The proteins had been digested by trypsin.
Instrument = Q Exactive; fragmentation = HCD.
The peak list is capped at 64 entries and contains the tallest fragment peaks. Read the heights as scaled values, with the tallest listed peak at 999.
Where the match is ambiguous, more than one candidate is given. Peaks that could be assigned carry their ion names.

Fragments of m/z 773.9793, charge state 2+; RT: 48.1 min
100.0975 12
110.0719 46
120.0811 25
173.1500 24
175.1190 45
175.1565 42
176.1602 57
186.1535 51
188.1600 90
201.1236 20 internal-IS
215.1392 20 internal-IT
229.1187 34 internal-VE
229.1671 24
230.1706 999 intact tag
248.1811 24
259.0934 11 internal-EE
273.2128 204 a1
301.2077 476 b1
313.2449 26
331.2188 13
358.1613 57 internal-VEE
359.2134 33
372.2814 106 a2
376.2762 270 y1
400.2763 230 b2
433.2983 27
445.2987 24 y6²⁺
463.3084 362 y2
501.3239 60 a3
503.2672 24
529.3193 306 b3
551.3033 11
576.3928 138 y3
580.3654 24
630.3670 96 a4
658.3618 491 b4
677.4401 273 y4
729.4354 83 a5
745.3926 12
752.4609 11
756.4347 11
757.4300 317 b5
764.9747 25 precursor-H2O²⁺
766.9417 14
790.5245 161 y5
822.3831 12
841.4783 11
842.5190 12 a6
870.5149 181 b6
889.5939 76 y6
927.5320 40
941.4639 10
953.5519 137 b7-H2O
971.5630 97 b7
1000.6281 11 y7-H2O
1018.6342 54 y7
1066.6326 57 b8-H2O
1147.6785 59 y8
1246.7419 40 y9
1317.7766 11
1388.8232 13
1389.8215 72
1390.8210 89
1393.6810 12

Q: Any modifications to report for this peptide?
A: Yes, specifically a TMT 6/10/11-plex tag on the N-terminus and a TMT 6/10/11-plex tag on K10.

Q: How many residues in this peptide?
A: Length: 10 residues.

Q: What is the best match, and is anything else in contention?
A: [+229.1629]-AVEEVITISK[+229.1629] - confident, 99%